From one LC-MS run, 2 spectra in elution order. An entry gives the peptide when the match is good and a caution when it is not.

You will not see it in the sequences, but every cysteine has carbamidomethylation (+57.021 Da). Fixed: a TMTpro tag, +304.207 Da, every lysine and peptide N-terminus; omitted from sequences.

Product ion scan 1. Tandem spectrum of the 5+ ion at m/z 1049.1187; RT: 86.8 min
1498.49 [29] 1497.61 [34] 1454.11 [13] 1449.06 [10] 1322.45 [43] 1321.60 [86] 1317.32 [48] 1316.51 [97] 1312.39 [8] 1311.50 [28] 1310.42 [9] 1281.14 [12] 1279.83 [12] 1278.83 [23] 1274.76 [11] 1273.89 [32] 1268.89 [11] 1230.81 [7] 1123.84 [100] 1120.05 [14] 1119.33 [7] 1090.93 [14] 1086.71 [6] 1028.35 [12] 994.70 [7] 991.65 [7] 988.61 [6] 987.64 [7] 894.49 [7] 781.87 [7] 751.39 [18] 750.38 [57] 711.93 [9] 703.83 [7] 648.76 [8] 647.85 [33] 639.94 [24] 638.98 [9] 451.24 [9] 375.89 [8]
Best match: unknown

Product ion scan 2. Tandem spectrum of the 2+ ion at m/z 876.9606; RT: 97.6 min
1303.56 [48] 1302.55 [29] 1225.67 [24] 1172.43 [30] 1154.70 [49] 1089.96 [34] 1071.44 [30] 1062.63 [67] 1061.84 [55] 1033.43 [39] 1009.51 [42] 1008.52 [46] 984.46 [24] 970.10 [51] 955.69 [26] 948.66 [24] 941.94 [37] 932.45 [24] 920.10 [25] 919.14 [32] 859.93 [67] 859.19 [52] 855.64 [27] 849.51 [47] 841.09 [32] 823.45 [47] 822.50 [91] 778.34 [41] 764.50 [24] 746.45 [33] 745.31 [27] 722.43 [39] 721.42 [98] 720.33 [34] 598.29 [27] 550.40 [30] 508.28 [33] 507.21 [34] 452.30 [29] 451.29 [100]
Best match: none found

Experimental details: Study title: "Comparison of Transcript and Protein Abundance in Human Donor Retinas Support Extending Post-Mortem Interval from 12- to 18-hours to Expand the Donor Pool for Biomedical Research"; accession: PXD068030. Source species: Homo sapiens. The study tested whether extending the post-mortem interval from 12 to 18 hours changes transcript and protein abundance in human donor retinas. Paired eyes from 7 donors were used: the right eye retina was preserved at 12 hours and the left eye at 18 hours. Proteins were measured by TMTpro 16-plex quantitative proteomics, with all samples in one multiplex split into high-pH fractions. Sample details: material: retina (macular punch inferior to fovea); mixed in multiplex: post-mortem interval 12 h and 18 h, 7 donors; fraction: high pH fraction 31% acetonitrile. The enzyme used for digestion was trypsin. Peptides were fragmented with CID and the spectra were recorded on Orbitrap Eclipse. Low-resolution MS/MS; allow 0.5 m/z on fragment masses.